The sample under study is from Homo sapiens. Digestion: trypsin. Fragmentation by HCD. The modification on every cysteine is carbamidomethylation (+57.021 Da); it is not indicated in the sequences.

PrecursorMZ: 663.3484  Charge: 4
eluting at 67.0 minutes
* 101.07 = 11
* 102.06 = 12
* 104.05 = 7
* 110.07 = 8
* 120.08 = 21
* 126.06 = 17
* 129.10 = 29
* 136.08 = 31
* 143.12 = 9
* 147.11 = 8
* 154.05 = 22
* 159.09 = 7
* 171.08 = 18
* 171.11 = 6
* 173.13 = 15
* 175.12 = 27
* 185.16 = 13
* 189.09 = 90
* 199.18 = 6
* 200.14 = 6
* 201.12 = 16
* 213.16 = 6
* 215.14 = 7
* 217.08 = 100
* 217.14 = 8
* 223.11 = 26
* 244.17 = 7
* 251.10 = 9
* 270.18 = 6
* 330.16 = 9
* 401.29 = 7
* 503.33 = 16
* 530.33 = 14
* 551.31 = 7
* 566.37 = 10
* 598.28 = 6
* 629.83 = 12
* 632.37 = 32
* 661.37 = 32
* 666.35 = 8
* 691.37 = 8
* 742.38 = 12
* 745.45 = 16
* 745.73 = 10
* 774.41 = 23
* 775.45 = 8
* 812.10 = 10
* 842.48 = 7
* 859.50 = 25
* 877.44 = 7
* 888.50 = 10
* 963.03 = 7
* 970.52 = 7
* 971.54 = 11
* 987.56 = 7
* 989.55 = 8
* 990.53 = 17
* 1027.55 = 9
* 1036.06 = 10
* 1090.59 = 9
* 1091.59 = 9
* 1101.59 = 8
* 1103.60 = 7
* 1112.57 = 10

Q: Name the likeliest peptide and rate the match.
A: SELSYELDRLLTENQNLETVKR
Conf.: 0.99

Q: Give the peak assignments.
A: [(101.07, "immonium Q"), (102.06, "immonium E"), (136.08, "immonium Y"), (173.13, "internal LS-CO"), (175.12, "y_1"), (189.09, "a_2"), (201.12, "internal LS"), (215.14, "internal LT"), (217.08, "b_2"), (223.11, "internal SY-CO"), (251.10, "internal SY"), (330.16, "b_3"), (503.33, "y_4"), (551.31, "y_9 2+"), (632.37, "y_5"), (666.35, "y_11 2+"), (774.41, "y_19 3+"), (812.10, "y_20 3+"), (842.48, "y_7-NH3"), (859.50, "y_7"), (963.03, "y_16-NH3 2+"), (970.52, "y_8-NH3"), (971.54, "y_16 2+"), (987.56, "y_8"), (1027.55, "y_17-NH3 2+"), (1036.06, "y_17 2+"), (1101.59, "y_9")]

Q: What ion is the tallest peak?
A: It is b_2 at m/z 217.08: the first 2 residues (SE), charge 1+.

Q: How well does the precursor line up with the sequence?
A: Theory gives m/z 663.3475; the error is then +1.3 ppm.

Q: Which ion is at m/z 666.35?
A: Peak at m/z 666.35, assigned y_11 2+: the last 11 residues (TENQNLETVKR), charge 2+.

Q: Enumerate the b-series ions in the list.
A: b2 and b3.